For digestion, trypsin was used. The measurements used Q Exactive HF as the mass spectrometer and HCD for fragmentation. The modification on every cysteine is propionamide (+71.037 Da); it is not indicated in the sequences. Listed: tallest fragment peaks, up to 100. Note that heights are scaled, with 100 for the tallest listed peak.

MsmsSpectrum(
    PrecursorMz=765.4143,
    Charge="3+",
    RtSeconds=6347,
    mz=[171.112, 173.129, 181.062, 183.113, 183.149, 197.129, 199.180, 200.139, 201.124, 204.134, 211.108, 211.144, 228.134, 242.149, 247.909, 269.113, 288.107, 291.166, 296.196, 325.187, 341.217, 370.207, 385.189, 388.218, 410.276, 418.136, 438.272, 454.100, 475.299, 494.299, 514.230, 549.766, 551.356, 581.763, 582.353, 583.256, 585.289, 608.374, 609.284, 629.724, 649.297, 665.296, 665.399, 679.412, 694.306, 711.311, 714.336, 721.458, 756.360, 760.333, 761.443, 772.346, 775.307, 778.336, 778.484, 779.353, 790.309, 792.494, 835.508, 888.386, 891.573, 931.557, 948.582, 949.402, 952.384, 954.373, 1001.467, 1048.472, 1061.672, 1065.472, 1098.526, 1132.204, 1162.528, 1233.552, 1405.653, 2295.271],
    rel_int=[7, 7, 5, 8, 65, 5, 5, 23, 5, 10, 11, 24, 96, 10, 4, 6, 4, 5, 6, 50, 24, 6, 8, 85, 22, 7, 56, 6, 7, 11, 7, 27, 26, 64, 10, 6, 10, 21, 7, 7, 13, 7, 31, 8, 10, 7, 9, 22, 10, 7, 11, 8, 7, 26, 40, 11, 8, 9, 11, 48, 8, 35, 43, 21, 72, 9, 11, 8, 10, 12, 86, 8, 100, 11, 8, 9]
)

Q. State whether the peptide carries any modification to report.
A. Yes, record oxidation on M17.

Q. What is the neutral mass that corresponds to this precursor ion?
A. Neutral mass: 2293.221 Da; formula: (m/z − 1.00728) × 3.

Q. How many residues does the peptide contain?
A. Residues: 21.

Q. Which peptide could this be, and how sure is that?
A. {"LNLPINIIGLAPLCENM(ox)PSGK": 0.99}

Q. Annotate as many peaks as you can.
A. 204.134 (y2), 291.166 (y3), 388.218 (y4), 649.297 (y6), 778.336 (y7), 952.384 (y8), 1065.472 (y9), 1162.528 (y10), 581.763 (y10++), 1233.552 (y11), 228.134 (b2), 341.217 (b3), 438.272 (b4), 551.356 (b5), 665.399 (b6), 778.484 (b7), 891.573 (b8), 948.582 (b9), 1061.672 (b10), 370.207 (y4-H2O), 714.336 (y7-CH4SO), 760.333 (y7-H2O), 888.386 (y8-CH4SO), 1001.467 (y9-CH4SO), 1098.526 (y10-CH4SO), 549.766 (y10-CH4SO++), 211.108 (b2-NH3), 761.443 (b7-NH3), 931.557 (b9-NH3), 200.139 (a2), 410.276 (a4), 171.112 (internal-IG), 183.149 (internal-LP-CO), 211.144 (internal-LP), 242.149 (internal-GLA), 325.187 (internal-NLP), 385.189 (internal-PLC), 418.136 (internal-CEN), 514.230 (internal-PLCE), 608.374 (internal-PINIIG), 775.307 (internal-PLCENM(ox))

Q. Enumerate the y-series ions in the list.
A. y2, y3, y4, y6, y7, y8, y9, y10 and y11.